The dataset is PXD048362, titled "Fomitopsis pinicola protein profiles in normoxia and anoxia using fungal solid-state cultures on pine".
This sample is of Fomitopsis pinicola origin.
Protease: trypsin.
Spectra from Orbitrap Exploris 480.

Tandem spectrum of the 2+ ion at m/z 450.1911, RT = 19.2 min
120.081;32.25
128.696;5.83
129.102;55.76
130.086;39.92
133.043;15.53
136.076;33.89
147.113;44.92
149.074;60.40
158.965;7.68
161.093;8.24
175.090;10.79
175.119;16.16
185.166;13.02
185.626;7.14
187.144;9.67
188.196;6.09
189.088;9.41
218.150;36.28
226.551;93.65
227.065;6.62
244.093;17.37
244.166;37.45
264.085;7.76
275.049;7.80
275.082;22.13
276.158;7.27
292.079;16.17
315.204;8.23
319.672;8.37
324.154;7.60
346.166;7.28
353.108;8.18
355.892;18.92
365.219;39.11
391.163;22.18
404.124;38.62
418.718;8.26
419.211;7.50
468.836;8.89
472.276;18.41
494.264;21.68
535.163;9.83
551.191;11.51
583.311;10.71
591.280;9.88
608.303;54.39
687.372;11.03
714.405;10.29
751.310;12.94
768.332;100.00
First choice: MC[+57.0215]NEFAK
Match confidence: 99%
Close rivals: none
Molecular formula: C37H58N10O12S2
Monoisotopic mass: 898.3677 Da
Matched intensity: 53%
Backbone bonds with an ion: 6 of 6
Observed mass: 898.368 Da
Stretches of unproven order: none
Interpreted peaks:
120.081  Imm-F
129.102  y1-H2O
130.086  y1-NH3
133.043  Imm-C(cam)
147.113  y1
218.150  y2
264.085  a2
292.079  b2
365.219  y3
391.163  internal NEF
404.124  internal C[+57.0215]NE
494.264  y4
535.163  b4
551.191  internal C[+57.0215]NEF
591.280  y5-NH3
608.303  y5
751.310  y6-NH3
768.332  y6